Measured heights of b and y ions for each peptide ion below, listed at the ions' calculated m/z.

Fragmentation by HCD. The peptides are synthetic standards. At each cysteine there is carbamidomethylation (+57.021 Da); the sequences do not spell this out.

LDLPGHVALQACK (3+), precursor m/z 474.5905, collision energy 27
[147.113, 79] y1
[229.118, 280] b2
[307.143, 69] y2
[317.171, 11] b6++
[342.202, 30] b3
[366.706, 10] b7++
[378.181, 64] y3
[463.747, 126] y8++
[492.258, 94] y9++
[506.239, 49] y4
[540.785, 999] y10++
[597.327, 490] y11++
[619.323, 93] y5
[633.336, 32] b6
[638.329, 10] b12++
[654.840, 332] y12++
[690.360, 172] y6
[789.429, 102] y7
[803.441, 19] b8
[926.488, 23] y8
[983.509, 40] y9
[1080.562, 25] y10

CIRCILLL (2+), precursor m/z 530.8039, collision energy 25
[132.102, 105] y1
[245.186, 302] y2
[274.122, 18] b2
[295.631, 8] b4++
[352.173, 203] b5++
[358.270, 11] y3
[408.715, 440] b6++
[430.223, 10] b3
[465.257, 116] b7++
[590.254, 25] b4
[703.338, 299] b5
[787.486, 28] y6
[816.422, 999] b6
[929.506, 264] b7

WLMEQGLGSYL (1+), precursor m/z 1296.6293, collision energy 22
[609.324, 213] y6
[688.312, 421] b5
[737.383, 443] y7
[745.334, 287] b6
[858.418, 748] b7
[866.425, 317] y8
[915.439, 401] b8
[997.466, 356] y9
[1002.471, 726] b9
[1165.535, 999] b10

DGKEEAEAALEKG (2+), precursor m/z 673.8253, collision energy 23
[173.056, 13] b2
[204.134, 373] y2
[301.151, 203] b3
[333.177, 215] y3
[430.193, 226] b4
[446.261, 140] y4
[451.199, 44] b9++
[507.741, 37] b10++
[517.298, 106] y5
[559.236, 155] b5
[572.262, 39] b11++
[587.801, 249] y11++
[588.335, 251] y6
[616.312, 999] y12++
[630.273, 125] b6
[636.309, 121] b12++
[717.378, 122] y7
[759.316, 125] b7
[788.415, 215] y8
[830.353, 124] b8
[901.390, 205] b9
[917.457, 263] y9
[1014.474, 192] b10
[1046.500, 438] y10
[1143.516, 390] b11

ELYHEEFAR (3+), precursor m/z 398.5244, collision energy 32
[123.582, 2] y2++
[175.119, 265] y1
[243.134, 5] b2
[246.156, 359] y2
[393.224, 401] y3
[394.688, 999] y6++
[476.220, 223] y7++
[522.267, 248] y4
[532.762, 11] y8++
[651.310, 654] y5
[672.299, 2] b5
[788.369, 61] y6
[951.432, 2] y7